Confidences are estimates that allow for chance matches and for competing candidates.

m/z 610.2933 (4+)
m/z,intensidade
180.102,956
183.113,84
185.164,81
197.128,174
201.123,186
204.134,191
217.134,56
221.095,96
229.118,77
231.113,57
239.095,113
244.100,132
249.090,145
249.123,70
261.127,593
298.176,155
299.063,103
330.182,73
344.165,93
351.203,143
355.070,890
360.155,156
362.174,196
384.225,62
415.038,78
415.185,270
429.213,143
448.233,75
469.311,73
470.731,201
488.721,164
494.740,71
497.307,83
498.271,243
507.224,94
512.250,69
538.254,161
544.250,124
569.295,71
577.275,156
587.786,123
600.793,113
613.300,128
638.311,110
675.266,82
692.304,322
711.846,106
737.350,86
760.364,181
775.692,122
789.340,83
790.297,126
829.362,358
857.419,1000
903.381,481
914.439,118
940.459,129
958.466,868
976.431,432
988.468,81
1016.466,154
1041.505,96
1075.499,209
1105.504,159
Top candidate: IDSSRDDNIFTVVFHDEAMAR - near certain
PTMs: none; Precursor error: +4.5 ppm; Matched intensity: 30%; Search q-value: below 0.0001; Protein match: Glutamyl-tRNA(Gln) amidotransferase subunit A (gatA, Q8KFQ4)
Interpreted peaks:
- y4, 448.233
- y5, 577.275
- y6, 692.304
- y7, 829.362
- y7 2+, 415.185
- y8, 976.431
- y8 2+, 488.721
- y9, 1075.499
- y9 2+, 538.254
- y10 2+, 587.786
- y11 2+, 638.311
- y12 2+, 711.846
- y19 3+, 737.350
- y20 3+, 775.692
- b2, 229.118
- b7, 789.340
- b8, 903.381
- b9, 1016.466
- a2, 201.123
- a9, 988.468
Further peaks fit a co-eluting peptide: IM(ox)TPFDFFGK [z=2] - y2 204.134, b2 261.127, y3 351.203, b3 362.174, y4 498.271, y5 613.300, y6 760.364, y7 857.419, y8 958.466, y9 1105.504

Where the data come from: Species: Chlorobaculum tepidum TLS. The sample: material: whole cell lysate; time: 40 hours post incubation. Proteins were proteolysed with trypsin. The peptide ions were fragmented by HCD.